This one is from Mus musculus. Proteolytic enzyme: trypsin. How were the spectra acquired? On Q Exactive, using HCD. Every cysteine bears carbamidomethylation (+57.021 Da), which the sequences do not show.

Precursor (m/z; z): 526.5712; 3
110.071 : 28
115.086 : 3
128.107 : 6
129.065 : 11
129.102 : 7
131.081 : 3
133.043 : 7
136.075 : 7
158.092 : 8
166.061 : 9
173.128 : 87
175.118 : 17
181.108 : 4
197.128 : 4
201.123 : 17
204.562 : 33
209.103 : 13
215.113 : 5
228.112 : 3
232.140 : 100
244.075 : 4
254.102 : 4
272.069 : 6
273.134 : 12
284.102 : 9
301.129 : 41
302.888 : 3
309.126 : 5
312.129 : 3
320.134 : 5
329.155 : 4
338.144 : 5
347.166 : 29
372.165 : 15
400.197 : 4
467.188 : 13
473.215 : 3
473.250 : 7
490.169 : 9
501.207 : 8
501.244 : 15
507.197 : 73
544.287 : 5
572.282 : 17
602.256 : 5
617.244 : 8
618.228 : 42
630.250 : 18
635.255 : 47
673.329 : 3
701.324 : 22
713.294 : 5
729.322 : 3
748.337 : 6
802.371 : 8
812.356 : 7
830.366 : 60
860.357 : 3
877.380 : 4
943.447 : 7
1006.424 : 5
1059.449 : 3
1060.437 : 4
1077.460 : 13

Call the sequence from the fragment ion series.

The neutral mass is 1576.692 Da for the 3+ precursor at m/z 526.5712.

y ladder as read from the C-terminus, with water plus a proton (19.018) as the base:
y1 175.118: +156.100 = R
y2 232.140: +57.022 = G
y3 347.166: +115.026 = a gap consistent with D
y4 507.197: +160.031 = C(+57.02)
y5 635.255: +128.058 = Q
y6 748.337: +113.082 = L/I
y7 877.380: +129.043 = E
y8 1006.424: +129.044 = E
y9 1077.460: +71.036 = A
Spacing between the final y ion and MH+: 500.24 = a gap, not read here

The b series is read from the N-terminus and starts from a proton (1.007):
b2 201.123: +200.116 = a gap that may be L/I + S, or T + V (this step gives no order)
b4 501.244: +300.121 = a gap that may be H + Y, or N + W (this step gives no order)
b5 572.282: +71.038 = A
b6 701.324: +129.042 = E
b7 830.366: +129.042 = E
b8 943.447: +113.081 = L/I

Putting the steps together: (200.116 Da)(300.121 Da)AEELQC(115.026 Da)GR. This is not a full sequence. I and L are not distinguished.

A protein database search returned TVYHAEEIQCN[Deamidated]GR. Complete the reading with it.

TV accounts for the 200.116 gap (calc. 200.116).
YH accounts for the 300.121 gap (calc. 300.122).
N[Deamidated] accounts for the 115.026 gap (calc. 115.027).
Its calculated mass is 1576.694 Da, and the precursor gives 1576.692.

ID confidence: 99%
Assigned peaks:
110.071: immonium H
133.043: immonium C(cam)
136.075: immonium Y
158.092: y1-NH3
173.128: a2
175.118: y1
181.108: int(HA-CO)
201.123: b2
209.103: int(HA)
215.113: y2-NH3
232.140: y2
254.102: y4²⁺
273.134: int(YH-CO)
301.129: int(YH)
320.134: int(HAE-H2O)
329.155: y3-H2O
338.144: int(HAE)
347.166: y3
372.165: int(YHA)
400.197: int(VYH)
467.188: int(HAEE)
473.250: a4
490.169: y4-NH3
501.207: int(YHAE)
501.244: b4
507.197: y4
544.287: a5
572.282: b5
618.228: y5-NH3
635.255: y5
673.329: a6
701.324: b6
748.337: y6
802.371: a7
812.356: b7-H2O
830.366: b7
860.357: y7-NH3
877.380: y7
943.447: b8
1006.424: y8
1059.449: y9-H2O
1060.437: y9-NH3
1077.460: y9